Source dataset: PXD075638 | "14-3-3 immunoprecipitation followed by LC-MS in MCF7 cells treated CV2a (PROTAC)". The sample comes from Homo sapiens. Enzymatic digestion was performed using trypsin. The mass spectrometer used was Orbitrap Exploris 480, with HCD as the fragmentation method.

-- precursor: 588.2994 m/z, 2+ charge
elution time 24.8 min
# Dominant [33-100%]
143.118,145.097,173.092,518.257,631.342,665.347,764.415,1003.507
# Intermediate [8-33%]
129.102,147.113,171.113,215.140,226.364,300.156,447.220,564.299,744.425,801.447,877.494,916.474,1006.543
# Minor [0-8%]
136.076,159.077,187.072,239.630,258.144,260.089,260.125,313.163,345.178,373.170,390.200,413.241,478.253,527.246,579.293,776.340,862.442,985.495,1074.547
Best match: TASDGLLAGNEK
How sure: almost certain, 99%
Alternatives: n/a
Calculated mass: 1174.5830 Da; Share of listed intensity explained: 72%; Cleavages seen: 10 of 11; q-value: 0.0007; Protein: Keratin, type I cytoskeletal 19 (KRT19, P08727); Taxon: Homo sapiens
Explained peaks: 145.097 a(2), 1003.507 y(10), 173.092 b(2), 631.342 y(6), 518.257 y(5), 143.118 internal GL-CO, 801.447 y(8), 171.113 internal GL, 447.220 y(4), 916.474 y(9), 129.102 y(1)-H2O, 744.425 y(7), 147.113 y(1), 579.293 parent-H2O++, 985.495 y(10)-H2O, 260.089 internal SDG, 260.125 b(3), 1074.547 y(11), 373.170 y(3)-NH3, 527.246 b(6)-H2O, 159.077 internal AS, 258.144 y(2)-H2O, 390.200 y(3)